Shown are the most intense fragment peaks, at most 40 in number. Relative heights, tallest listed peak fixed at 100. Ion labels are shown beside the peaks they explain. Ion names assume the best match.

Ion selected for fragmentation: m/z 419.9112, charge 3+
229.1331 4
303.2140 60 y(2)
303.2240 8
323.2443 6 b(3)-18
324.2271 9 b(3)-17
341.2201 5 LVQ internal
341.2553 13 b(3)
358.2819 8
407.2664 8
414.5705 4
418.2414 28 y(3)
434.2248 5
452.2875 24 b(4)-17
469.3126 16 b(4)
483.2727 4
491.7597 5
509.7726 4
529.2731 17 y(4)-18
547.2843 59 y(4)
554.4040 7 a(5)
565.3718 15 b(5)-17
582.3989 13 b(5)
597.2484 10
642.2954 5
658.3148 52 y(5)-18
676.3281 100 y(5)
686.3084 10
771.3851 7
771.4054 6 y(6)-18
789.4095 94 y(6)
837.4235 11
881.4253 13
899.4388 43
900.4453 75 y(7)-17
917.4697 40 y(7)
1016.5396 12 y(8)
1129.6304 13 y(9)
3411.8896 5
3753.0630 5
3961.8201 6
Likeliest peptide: KLVQLEEDKR
Confidence: near certain
Also possible: -
Modifications: none; Formula: C54H96N16O18; Theoretical neutral mass: 1256.7089 Da; Intensity explained: 80%; Backbone bonds with an ion: 8 of 9; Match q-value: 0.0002; Observed mass: 1256.712 Da

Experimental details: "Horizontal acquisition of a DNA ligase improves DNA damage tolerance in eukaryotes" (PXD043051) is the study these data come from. The analysed material came from Adineta vaga. The sample: material: whole animal soluble protein extract. enzyme=trypsin. For these measurements the instrument was timsTOF Pro.